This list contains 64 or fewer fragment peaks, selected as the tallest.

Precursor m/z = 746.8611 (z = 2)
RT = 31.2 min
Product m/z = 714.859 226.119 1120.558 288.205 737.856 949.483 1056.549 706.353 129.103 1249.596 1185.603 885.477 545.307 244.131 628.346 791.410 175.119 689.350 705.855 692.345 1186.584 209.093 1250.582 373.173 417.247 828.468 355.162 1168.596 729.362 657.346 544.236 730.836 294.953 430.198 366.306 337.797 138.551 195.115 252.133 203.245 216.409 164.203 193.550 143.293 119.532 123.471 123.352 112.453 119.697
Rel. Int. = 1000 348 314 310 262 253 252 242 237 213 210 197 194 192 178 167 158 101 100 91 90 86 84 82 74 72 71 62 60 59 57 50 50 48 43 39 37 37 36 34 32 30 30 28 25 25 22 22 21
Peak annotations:
175.12: y1 +R
288.21: y2 +I
417.25: y3 +E
545.31: y5 +GA
692.35: y6 +M[Oxidation]
791.41: y7 +V
949.48: y9 +GT
1120.56: y11 +GN
1249.60: y12 +E
689.35: y13^2 +K
244.13: b2 +DK
373.17: b3 +E
430.20: b4 +G
544.24: b5 +N
628.35: y6-CH4SO
828.47: y8-CH4SO
1056.55: y11-CH4SO
657.35: y13-CH4SO^2
226.12: b2-H2O
355.16: b3-H2O
714.86: p-CH4SO^2
737.86: p-H2O^2
Call: DKEGNGTVM[Oxidation]GAEIR
Probability: 80%
Alternatives: DKEGNGTVM[Oxidation]GAELR (20%)
Leucine and isoleucine cannot be told apart here.
Precursor neutral mass: 1491.708 Da

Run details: Origin (species): Homo sapiens. The technique used to fragment the peptides was HCD.